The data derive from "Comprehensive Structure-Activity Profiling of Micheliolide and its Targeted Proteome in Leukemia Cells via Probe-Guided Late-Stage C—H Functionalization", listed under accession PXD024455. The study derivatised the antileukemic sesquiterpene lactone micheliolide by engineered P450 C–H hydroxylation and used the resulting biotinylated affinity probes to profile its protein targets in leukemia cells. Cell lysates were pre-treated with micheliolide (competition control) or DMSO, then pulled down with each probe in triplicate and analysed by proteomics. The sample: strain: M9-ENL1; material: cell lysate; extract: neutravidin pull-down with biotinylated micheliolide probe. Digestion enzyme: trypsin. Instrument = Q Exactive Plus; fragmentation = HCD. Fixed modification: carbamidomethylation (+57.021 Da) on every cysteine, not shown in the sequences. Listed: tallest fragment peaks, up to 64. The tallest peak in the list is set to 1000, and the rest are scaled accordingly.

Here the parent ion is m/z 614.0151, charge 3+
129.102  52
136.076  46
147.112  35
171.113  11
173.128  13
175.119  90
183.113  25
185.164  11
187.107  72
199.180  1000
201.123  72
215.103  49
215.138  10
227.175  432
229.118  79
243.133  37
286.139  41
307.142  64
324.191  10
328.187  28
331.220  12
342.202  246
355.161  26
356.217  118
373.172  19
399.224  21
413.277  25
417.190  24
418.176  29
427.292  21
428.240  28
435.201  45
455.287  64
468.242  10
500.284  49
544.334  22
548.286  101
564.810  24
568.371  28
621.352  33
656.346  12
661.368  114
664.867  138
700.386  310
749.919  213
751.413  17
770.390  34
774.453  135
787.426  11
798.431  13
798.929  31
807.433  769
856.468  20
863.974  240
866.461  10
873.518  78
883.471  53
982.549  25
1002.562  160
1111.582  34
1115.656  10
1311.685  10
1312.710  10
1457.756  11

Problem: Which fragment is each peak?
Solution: 171.113 (internal VA), 173.128 (internal SL-CO), 175.119 (y1), 183.113 (internal SL-H2O), 187.107 (internal DV-CO), 199.180 (a2), 201.123 (internal SL), 215.103 (internal DV), 215.138 (internal LE-CO), 227.175 (b2), 229.118 (internal LD), 243.133 (internal LE), 286.139 (internal DVA), 324.191 (b3-H2O), 328.187 (y5-H2O^2+), 331.220 (y2), 342.202 (b3), 373.172 (internal DVAS), 399.224 (internal LDVA), 428.240 (y3-NH3), 455.287 (internal LEVL), 500.284 (y8^2+), 544.334 (y4), 564.810 (y9^2+), 621.352 (y10^2+), 656.346 (y5-NH3), 664.867 (y11^2+), 700.386 (y12^2+), 749.919 (y13^2+), 770.390 (y6-NH3), 798.431 (y14-H2O^2+), 807.433 (y14^2+), 863.974 (y15^2+), 883.471 (y7-NH3), 982.549 (y8-NH3), 1111.582 (y9-NH3)

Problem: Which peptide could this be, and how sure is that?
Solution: ILDVASLEVLNEVNRR, secure

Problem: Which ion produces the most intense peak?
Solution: The ion a2 gives the peak at m/z 199.180; it corresponds to the first 2 residues (IL), charge 1+, minus CO.